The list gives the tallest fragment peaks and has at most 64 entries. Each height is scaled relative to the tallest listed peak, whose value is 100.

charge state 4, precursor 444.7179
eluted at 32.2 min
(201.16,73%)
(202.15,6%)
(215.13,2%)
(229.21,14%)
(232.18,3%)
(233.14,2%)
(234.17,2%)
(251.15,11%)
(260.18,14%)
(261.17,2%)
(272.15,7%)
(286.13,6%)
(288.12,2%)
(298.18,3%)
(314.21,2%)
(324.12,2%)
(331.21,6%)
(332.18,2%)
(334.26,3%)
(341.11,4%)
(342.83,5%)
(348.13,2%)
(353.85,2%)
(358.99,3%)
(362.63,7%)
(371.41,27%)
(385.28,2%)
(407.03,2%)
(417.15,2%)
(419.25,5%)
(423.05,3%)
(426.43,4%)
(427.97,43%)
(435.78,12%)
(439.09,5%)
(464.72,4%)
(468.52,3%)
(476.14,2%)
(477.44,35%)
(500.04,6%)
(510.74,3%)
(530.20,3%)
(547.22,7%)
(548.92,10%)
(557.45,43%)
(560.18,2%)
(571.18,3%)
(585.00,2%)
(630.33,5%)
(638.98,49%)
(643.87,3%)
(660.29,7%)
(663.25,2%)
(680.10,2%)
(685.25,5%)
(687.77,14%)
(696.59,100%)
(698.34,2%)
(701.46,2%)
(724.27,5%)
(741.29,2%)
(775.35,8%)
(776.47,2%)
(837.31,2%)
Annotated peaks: 201.16 (a2) | 229.21 (b2) | 286.13 (b3) | 331.21 (y2) | 371.41 (y6++) | 385.28 (b4) | 427.97 (y7++) | 477.44 (y8++) | 557.45 (y9++) | 638.98 (y10++) | 663.25 (b6) | 687.77 (y11-NH3++ or y11-H2O++) | 696.59 (y11++) | 741.29 (y6)
Likeliest peptide: DLGVDYC(+57.02)VIGHSERR
Assignment confidence: firm, 99%
Modifications: carbamidomethylation on C7; Precursor error: +0.2 ppm; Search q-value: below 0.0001; From protein: Triosephosphate isomerase (tpiA, P27876); Position in protein: 85-99; Protein's organism: Bacillus subtilis

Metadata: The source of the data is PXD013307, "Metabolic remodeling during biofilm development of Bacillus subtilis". Organism of origin: Bacillus subtilis subsp. subtilis NCIB 3610 = ATCC 6051 = DSM 10. Conditions of this sample: strain: NCIB 3610; material: pellicle biofilm cells; time: 28 h. Cleavage enzyme: trypsin. The peptide ions were fragmented by HCD. Low-resolution MS/MS; allow 0.5 m/z on fragment masses.